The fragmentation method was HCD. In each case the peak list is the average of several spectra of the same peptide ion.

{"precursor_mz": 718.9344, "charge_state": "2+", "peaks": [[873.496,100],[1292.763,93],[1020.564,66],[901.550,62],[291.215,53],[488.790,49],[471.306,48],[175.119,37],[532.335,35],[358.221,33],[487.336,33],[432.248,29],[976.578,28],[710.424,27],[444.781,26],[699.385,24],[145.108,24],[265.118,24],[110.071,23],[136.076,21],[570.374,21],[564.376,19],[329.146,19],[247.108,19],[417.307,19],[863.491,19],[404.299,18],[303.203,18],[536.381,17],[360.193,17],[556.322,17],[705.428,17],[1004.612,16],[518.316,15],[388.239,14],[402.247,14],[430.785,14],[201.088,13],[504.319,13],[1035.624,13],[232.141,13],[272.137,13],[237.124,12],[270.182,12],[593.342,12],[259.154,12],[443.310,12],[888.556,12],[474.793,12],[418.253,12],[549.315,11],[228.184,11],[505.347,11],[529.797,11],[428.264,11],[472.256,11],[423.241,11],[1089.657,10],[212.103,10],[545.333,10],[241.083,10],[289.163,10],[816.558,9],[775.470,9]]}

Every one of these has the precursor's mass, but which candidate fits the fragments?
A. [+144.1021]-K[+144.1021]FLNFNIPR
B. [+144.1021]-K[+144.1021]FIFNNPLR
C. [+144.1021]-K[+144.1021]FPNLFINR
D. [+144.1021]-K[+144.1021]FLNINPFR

(C)

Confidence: 99%
Annotated peaks:
cleaved tag: 145.108
y1: 175.119
y2-NH3: 272.137
y2: 289.163
b4(2+): 388.239
y3: 402.247
b1: 417.307
b5(2+): 444.781
int. FPNL: 472.256
b6(2+): 518.316
a2: 536.381
y4: 549.315
b2: 564.376
int. PNLFIN: 699.385
precursor-NH3(2+): 710.424
b4: 775.470
y7: 873.496
b5: 888.556
y8: 1020.564
b6: 1035.624